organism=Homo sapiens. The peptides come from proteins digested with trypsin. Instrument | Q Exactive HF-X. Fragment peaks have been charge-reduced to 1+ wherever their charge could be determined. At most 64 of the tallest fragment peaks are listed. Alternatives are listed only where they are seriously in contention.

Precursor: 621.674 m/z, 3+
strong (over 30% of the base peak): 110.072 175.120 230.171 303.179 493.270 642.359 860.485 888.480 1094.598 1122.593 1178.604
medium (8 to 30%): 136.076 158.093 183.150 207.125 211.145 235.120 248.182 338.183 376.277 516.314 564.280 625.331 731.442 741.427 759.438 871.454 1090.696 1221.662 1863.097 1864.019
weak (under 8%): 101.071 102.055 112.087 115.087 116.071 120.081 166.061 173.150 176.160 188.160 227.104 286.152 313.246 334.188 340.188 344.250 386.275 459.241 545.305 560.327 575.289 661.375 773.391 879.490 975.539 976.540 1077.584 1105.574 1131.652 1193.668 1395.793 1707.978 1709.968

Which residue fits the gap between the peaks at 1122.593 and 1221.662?
The gap is 99.069, which matches valine (V), residue mass 99.068.

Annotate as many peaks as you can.
175.120,y(1)
303.179,y(2)
545.305,y(4)
642.359,y(5)
741.427,y(6)
975.539,y(8)
386.275,b(1)
759.438,b(4)
888.480,b(5)
493.270,b(6)++
1122.593,b(7)
1221.662,b(8)
158.093,y(1)-NH3
286.152,y(2)-NH3
625.331,y(5)-NH3
516.314,b(2)-NH3
871.454,b(5)-NH3
1105.574,b(7)-NH3
731.442,a(4)
860.485,a(5)
1094.598,a(7)
1193.668,a(8)
183.150,int PL-CO
207.125,int PH-CO
211.145,int PL
227.104,int PE
235.120,int PH
334.188,int PHV
340.188,int PLE
101.071,immonium Q
102.055,immonium E
110.072,immonium H
112.087,immonium R-NH3
120.081,immonium F
230.171,whole tag

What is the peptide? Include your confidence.
[+229.1629]-RFPEEPHVPLEQR, 99%

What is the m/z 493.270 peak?
Assignment for m/z 493.270: b(6)++, i.e. the first 6 residues (RFPEEP), charge 2+.

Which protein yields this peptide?
5'(3')-deoxyribonucleotidase, cytosolic type (NT5C, Q8TCD5), residues 29 to 41.

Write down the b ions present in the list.
b1, b4, b5, b6, b7 and b8.

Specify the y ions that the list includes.
y1, y2, y4, y5, y6 and y8.